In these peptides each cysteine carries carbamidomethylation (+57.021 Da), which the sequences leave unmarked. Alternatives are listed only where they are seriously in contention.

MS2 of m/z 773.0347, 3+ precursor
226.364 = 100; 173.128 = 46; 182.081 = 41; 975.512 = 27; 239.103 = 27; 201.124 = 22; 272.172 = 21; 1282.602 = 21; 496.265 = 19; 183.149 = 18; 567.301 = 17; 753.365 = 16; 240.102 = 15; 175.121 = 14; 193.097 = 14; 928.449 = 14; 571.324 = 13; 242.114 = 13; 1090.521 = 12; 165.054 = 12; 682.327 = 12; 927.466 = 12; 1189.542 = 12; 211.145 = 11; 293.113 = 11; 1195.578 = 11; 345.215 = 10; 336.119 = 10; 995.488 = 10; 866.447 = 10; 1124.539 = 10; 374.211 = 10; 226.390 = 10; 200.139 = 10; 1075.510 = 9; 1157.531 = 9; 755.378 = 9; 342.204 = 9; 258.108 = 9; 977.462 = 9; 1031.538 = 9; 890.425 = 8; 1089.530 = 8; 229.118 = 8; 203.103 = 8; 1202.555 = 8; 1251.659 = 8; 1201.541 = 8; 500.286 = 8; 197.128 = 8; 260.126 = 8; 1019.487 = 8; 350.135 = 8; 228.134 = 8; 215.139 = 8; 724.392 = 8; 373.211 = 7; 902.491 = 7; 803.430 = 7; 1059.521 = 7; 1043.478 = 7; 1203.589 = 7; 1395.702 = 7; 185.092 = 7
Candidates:
* SLYGDLDSALSAEELADAPHSR	99%
Mods: none; Theoretical neutral mass: 2316.0870 Da; Precursor error: -2.0 ppm; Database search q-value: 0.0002; Protein match: Microtubule cross-linking factor 2 (MTCL2, O94964); Position in protein: 421-442; Organism: Homo sapiens; Measured neutral mass: 2316.082 Da; Order not shown by the fragments: S1-L2, G4-A9, P19-S21
Peak labels: y1 (175.121), y4 (496.265), y5 (567.301), y6 (682.327), y7 (753.365), y8 (866.447), y9 (995.488), y10 (1124.539), y11 (1195.578), y12 (1282.602), y13 (1395.702), y19++ (977.462), b2 (201.124), b20-H2O++ (1019.487), a2 (173.128), int ADA (258.108), int YGD (336.119)

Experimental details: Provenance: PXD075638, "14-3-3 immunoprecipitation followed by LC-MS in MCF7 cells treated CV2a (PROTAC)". The sample was taken from Homo sapiens. Protein cleavage by trypsin. Peptides were fragmented with HCD and the spectra were recorded on Orbitrap Exploris 480.